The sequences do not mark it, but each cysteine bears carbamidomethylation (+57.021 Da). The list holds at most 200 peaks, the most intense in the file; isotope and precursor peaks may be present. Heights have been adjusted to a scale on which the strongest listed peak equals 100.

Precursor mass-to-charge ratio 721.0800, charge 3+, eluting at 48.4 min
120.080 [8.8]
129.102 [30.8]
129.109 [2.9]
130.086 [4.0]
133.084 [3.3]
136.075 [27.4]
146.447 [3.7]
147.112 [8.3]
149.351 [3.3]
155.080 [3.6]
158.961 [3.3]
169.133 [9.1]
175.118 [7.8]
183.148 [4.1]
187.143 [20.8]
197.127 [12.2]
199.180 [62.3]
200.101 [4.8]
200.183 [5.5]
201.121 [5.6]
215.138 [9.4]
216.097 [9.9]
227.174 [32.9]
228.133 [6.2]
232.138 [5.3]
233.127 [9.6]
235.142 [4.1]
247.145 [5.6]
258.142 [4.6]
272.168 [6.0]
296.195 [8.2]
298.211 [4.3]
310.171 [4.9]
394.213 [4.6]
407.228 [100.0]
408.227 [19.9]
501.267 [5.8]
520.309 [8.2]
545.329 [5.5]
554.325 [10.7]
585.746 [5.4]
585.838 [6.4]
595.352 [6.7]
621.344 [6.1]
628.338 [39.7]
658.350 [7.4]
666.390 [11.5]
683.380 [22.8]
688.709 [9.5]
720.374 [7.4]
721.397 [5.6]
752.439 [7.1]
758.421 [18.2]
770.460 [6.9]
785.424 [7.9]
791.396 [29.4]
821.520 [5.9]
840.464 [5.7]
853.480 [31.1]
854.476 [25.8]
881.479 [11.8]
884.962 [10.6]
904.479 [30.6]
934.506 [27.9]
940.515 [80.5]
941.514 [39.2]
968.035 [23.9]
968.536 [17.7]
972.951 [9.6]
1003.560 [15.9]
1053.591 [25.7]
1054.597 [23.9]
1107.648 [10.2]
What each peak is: 147.112 [y_1]; 310.171 [y_2]; 407.228 [y_3]; 520.309 [y_4]; 683.380 [y_5]; 853.480 [y_7]; 940.515 [y_8]; 1053.591 [y_9]; 228.133 [b_2]; 129.102 [y_1-H2O]; 130.086 [y_1-NH3]; 595.352 [b_6-NH3]; 258.142 [internal ISG]; 136.075 [Y immonium]; 408.227 [y_3 isotope]; 854.476 [y_7 isotope]; 941.514 [y_8 isotope]; 1054.597 [y_9 isotope]
Likeliest peptide: NIKAKGPLASQISGLYLPYK [0.90]
Molecular formula: C101H165N25O27
Monoisotopic mass: 2160.2307 Da
From protein: 5'-nucleotidase (NT5E, P21589)
Position in protein: 143-162
Organism: Homo sapiens
Precursor neutral mass: 2160.218 Da

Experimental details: The specimen is from Homo sapiens. Fragmentation used: HCD.